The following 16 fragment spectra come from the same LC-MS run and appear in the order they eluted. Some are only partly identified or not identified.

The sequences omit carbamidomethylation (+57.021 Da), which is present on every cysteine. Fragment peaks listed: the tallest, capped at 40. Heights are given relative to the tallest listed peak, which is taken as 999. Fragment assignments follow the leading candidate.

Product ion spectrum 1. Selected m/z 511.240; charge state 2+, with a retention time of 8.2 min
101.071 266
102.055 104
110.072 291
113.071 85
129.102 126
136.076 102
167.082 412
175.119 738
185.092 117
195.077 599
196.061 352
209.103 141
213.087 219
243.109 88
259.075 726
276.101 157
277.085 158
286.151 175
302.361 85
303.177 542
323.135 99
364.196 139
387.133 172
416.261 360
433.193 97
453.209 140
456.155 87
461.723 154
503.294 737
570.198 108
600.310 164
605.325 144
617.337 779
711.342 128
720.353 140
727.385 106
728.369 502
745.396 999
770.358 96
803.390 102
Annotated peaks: 175.12 y(1); 303.18 y(2); 416.26 y(3); 503.29 y(4); 617.34 y(5); 745.40 y(6); 277.09 b(2); 286.15 y(2)-NH3; 600.31 y(5)-NH3; 727.39 y(6)-H2O; 728.37 y(6)-NH3; 364.20 y(6)-H2O++; 213.09 b(2)-CH4SO; 259.08 b(2)-H2O; 387.13 b(3)-H2O; 102.06 a(1); 243.11 internal-QN; 276.10 internal-M(ox)Q; 101.07 immonium Q
Ranked matches:
  EM(ox)QNSLQR, near certain
Mods: oxidation on M2 | Chemical formula: C39H68N14O16S | Explained intensity: 66%

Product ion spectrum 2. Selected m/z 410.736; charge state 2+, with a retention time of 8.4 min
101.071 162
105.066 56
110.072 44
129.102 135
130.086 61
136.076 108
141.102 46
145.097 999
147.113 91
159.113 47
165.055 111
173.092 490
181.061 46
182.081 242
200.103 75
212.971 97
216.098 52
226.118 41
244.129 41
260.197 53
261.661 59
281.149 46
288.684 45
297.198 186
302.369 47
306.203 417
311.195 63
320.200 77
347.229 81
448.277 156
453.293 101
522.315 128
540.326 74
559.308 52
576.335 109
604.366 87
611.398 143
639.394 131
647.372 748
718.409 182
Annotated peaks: none
Ranked matches: unknown

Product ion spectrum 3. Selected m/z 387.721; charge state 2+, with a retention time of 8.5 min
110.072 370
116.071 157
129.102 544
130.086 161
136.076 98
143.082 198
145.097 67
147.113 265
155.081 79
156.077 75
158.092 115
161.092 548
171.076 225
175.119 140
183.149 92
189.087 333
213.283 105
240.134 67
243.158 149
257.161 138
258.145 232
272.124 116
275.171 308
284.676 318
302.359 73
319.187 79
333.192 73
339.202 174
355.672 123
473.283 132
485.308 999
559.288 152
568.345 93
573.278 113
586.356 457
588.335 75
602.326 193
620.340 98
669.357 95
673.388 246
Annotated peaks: 147.11 y(1); 275.17 y(2); 485.31 y(4); 243.16 y(4)++; 586.36 y(5); 673.39 y(6); 189.09 b(2); 129.10 y(1)-H2O; 130.09 y(1)-NH3; 257.16 y(2)-H2O; 258.15 y(2)-NH3; 568.35 y(5)-H2O; 284.68 y(5)-H2O++; 171.08 b(2)-H2O; 272.12 b(3)-H2O; 161.09 a(2); 339.20 internal-PIQ
Ranked matches:
  TSTPIQK, very likely
Mods: none | Chemical formula: C33H59N9O12 | Explained intensity: 66%

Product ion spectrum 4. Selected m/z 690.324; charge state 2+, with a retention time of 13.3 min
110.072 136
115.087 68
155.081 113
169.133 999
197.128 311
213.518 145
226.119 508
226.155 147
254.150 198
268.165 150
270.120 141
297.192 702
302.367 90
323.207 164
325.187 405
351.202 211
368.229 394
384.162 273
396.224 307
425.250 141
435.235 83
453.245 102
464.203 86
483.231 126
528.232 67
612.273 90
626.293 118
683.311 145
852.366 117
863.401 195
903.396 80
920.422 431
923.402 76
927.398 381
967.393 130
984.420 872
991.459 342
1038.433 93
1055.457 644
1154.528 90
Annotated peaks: none
Ranked matches: no confident match

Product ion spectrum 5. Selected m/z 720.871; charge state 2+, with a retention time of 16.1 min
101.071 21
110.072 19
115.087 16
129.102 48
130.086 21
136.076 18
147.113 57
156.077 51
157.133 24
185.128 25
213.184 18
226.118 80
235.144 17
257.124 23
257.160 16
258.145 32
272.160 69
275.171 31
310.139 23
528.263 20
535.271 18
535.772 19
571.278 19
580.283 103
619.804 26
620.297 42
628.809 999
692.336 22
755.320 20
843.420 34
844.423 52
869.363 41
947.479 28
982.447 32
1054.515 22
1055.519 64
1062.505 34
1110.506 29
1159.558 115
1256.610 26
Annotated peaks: 147.11 y(1); 275.17 y(2); 947.48 y(8); 1062.51 y(9); 1159.56 y(10); 580.28 y(10)++; 1256.61 y(11); 628.81 y(11)++; 185.13 b(2); 129.10 y(1)-H2O; 130.09 y(1)-NH3; 257.16 y(2)-H2O; 258.15 y(2)-NH3; 571.28 y(10)-H2O++; 619.80 y(11)-H2O++; 620.30 y(11)-NH3++; 157.13 a(2); 310.14 internal-PPD; 101.07 immonium Q
Ranked matches:
  LAPPDTSEQNLQK, near certain
Mods: none | Chemical formula: C61H101N17O23 | Explained intensity: 71%

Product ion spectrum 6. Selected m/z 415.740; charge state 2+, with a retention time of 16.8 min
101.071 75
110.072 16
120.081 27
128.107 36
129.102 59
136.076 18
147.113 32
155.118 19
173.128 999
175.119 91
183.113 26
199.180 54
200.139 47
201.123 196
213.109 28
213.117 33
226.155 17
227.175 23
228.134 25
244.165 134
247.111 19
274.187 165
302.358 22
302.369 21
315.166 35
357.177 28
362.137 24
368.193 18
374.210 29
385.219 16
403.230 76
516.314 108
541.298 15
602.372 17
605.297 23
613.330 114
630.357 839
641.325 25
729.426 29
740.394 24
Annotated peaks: 175.12 y(1); 274.19 y(2); 403.23 y(3); 516.31 y(4); 630.36 y(5); 729.43 y(6); 201.12 b(2); 315.17 b(3); 385.22 y(3)-H2O; 613.33 y(5)-NH3; 183.11 b(2)-H2O; 173.13 a(2); 200.14 internal-NI-CO; 228.13 internal-NI; 357.18 internal-NIE
Ranked matches:
  TVNIEVR, very likely
Mods: none | Chemical formula: C35H63N11O12 | Explained intensity: 78%

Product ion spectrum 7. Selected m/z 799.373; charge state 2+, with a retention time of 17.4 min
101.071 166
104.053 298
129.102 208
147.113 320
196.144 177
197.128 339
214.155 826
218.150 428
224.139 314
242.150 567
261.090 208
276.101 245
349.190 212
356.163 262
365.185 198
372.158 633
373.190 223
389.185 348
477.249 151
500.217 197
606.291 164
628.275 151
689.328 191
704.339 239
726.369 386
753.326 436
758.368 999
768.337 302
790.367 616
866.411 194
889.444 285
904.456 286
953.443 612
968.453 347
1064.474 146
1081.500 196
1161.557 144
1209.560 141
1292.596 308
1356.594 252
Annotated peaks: none
Ranked matches: unknown

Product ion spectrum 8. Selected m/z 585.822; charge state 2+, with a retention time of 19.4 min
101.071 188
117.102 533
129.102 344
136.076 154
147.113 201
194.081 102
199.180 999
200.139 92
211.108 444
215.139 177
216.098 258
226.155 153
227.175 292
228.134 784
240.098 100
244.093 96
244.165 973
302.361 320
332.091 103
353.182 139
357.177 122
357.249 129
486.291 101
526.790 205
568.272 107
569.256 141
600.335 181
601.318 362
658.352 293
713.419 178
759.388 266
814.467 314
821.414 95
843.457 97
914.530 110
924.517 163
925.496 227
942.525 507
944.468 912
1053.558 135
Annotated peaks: 147.11 y(1); 601.32 y(5); 759.39 y(7); 944.47 y(9); 227.18 b(2); 129.10 y(1)-H2O; 199.18 a(2); 101.07 immonium Q
Ranked matches:
  IIGQGTPDELK, likely

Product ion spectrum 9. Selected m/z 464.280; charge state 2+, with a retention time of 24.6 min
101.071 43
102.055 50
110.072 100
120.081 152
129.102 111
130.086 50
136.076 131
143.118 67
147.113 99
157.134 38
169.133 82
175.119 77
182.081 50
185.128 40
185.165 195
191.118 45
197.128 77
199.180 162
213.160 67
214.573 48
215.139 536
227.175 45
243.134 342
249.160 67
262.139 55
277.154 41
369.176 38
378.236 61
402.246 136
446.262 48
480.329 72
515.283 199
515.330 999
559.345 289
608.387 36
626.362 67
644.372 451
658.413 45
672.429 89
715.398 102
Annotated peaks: 147.11 y(1); 262.14 y(2); 515.28 y(5); 715.40 y(7); 213.16 b(2); 129.10 y(1)-H2O; 130.09 y(1)-NH3; 185.17 a(2)
Ranked matches:
  VLSIPVGDK, likely

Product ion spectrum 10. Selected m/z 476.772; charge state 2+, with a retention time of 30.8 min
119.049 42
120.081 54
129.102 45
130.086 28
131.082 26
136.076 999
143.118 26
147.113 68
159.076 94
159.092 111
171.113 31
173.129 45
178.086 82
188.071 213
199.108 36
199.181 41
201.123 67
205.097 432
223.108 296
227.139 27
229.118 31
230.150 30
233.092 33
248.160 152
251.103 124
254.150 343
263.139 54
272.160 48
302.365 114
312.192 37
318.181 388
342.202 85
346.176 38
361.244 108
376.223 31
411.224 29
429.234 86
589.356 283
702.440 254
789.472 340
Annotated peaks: 147.11 y(1); 248.16 y(2); 361.24 y(3); 589.36 y(5); 702.44 y(6); 789.47 y(7); 251.10 b(2); 129.10 y(1)-H2O; 130.09 y(1)-NH3; 230.15 y(2)-H2O; 233.09 b(2)-H2O; 346.18 b(3)-H2O; 223.11 a(2); 173.13 internal-SI-CO; 201.12 internal-SI; 229.12 internal-ID; 342.20 internal-IID; 429.23 internal-SIID; 136.08 immonium Y
Ranked matches:
  YSIIDITK, very likely
Mods: none | Chemical formula: C44H73N9O14 | Explained intensity: 58%

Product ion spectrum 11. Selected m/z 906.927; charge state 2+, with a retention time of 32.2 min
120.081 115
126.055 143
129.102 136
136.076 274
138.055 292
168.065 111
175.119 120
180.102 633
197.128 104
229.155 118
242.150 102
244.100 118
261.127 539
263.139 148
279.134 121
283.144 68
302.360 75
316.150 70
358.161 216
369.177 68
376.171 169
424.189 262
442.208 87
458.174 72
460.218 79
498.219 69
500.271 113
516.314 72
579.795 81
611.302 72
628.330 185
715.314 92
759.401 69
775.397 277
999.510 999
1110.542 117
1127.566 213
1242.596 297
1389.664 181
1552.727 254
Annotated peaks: none
Ranked matches: not identified

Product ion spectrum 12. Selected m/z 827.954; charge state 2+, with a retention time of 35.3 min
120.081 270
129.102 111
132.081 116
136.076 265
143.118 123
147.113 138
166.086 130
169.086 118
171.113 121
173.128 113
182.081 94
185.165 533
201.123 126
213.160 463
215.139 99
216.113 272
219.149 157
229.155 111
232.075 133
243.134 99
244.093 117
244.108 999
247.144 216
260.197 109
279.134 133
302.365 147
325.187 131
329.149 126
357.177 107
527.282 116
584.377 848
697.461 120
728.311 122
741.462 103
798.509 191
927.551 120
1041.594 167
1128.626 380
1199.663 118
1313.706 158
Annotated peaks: none
Ranked matches: not identified

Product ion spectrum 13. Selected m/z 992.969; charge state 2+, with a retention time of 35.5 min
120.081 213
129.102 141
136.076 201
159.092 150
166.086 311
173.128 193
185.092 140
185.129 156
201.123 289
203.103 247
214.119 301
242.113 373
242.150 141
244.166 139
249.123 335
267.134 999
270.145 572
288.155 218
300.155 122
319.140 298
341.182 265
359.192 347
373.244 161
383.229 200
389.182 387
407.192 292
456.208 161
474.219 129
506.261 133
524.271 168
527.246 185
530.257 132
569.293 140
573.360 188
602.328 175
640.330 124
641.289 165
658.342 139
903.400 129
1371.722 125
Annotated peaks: none
Ranked matches: unidentified

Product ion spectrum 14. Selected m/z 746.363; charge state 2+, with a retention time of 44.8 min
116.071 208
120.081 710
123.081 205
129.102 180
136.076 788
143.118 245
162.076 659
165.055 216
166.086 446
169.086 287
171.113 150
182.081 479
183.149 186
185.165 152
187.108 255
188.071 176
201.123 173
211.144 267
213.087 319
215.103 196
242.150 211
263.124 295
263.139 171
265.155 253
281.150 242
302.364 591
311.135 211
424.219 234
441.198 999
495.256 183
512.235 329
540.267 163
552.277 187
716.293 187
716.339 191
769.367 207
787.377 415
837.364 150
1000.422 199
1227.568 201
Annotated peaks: none
Ranked matches: unidentified

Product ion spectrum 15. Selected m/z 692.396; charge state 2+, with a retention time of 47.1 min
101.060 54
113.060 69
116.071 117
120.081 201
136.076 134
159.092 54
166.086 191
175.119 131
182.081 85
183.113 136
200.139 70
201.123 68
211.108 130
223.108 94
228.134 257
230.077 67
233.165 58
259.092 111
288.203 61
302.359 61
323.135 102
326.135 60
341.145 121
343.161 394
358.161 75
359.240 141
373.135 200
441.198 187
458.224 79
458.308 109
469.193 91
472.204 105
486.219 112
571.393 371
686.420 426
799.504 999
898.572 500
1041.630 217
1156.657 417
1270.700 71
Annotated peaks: 175.12 y(1); 288.20 y(2); 359.24 y(3); 1041.63 y(9); 1156.66 y(10); 1270.70 y(11); 228.13 b(2); 343.16 b(3); 472.20 b(4); 211.11 b(2)-NH3; 326.14 b(3)-NH3; 200.14 a(2)
Ranked matches:
  LNDEVIDLLALR, very likely
  LNDEIVDLLALR, long shot
Mods: none | Chemical formula: C61H106N16O20 | Explained intensity: 30%

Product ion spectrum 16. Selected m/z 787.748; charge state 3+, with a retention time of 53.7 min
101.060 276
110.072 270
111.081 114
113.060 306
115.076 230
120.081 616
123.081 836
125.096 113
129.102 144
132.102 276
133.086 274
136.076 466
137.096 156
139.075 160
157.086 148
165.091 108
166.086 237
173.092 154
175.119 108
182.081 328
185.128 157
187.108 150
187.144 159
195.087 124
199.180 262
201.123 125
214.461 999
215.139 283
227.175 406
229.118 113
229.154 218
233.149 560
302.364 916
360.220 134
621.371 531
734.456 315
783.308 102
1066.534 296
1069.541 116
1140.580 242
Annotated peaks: none
Ranked matches: no confident match

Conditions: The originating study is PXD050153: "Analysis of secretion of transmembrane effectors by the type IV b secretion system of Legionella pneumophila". The sample originates from Legionella pneumophila. Peptides were generated by digestion with trypsin. The measurements used Q Exactive as the mass spectrometer and HCD for fragmentation.